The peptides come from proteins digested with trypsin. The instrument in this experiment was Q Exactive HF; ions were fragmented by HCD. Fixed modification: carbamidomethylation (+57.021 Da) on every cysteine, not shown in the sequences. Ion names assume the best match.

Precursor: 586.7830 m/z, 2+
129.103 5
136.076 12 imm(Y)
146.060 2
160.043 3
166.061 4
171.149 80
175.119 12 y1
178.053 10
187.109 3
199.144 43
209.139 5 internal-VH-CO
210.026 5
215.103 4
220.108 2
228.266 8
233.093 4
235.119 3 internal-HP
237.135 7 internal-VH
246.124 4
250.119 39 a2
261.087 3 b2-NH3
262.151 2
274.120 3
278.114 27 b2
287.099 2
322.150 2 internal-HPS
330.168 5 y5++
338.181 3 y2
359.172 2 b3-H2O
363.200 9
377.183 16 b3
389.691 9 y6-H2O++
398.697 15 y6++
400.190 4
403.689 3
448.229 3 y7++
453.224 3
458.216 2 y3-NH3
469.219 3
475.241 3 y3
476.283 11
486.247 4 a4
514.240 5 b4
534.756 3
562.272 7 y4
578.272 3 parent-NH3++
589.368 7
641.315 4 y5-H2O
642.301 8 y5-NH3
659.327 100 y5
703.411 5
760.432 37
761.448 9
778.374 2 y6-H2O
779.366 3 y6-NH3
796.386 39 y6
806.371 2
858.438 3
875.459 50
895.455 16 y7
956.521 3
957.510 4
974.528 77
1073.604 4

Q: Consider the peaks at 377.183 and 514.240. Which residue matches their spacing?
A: Spacing 137.057 -> histidine (H), residue mass 137.059.

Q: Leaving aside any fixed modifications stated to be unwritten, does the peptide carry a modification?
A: No, nothing to report.

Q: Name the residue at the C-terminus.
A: R (arginine).

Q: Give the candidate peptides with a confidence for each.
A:
* NYVHPSHYR: 99%

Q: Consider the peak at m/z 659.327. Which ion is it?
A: m/z 659.327 represents y5, namely the last 5 residues (PSHYR), charge 1+.

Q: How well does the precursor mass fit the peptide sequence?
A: theoretical_mz=586.7834; error=-0.7 ppm.